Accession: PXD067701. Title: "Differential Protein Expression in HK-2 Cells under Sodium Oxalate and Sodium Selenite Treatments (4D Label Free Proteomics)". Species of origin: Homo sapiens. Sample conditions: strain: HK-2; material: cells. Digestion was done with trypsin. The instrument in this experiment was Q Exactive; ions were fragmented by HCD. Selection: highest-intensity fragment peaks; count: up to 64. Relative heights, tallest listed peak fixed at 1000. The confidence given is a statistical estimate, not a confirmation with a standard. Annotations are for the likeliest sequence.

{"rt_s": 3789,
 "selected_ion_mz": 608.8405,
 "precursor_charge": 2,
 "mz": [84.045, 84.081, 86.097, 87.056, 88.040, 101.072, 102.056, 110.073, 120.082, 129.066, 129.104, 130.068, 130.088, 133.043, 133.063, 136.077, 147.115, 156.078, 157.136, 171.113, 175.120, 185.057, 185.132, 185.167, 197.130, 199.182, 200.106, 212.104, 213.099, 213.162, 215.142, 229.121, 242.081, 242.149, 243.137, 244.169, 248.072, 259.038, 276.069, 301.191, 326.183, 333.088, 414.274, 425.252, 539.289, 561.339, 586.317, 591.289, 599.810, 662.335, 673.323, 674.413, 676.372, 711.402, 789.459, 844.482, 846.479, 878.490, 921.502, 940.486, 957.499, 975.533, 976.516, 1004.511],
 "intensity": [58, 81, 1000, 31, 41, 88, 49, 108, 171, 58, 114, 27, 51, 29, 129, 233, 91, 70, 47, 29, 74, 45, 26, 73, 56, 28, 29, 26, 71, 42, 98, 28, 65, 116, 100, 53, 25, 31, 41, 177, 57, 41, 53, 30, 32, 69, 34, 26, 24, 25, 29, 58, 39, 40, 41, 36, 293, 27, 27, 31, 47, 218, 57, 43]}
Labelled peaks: 147.115 is y1 +K; 244.169 is y2 +P; 301.191 is y3 +G; 414.274 is y4 +I; 561.339 is y5 +F; 674.413 is y6 +I; 789.459 is y7 +D; 846.479 is y8 +G; 975.533 is y9 +E; 129.066 is b2 +GA; 242.149 is b3 +L; 129.104 is y1-H2O; 130.088 is y1-NH3; 957.499 is y9-H2O; 101.072 is a2; 157.136 is AL-CO internal; 171.113 is IG internal; 185.132 is AL internal; 215.142 is LE-CO internal; 229.121 is DI internal; 243.137 is LE internal; 84.045 is immonium E-H2O; 84.081 is immonium K-NH3; 86.097 is immonium L/I; 88.040 is immonium D; 102.056 is immonium E; 120.082 is immonium F
Peptide call: GALEGDIFIGPK, probability 70%; alternatively GALEGDLFIGPK, probability 25%
The sequence fits with Ile and with Leu.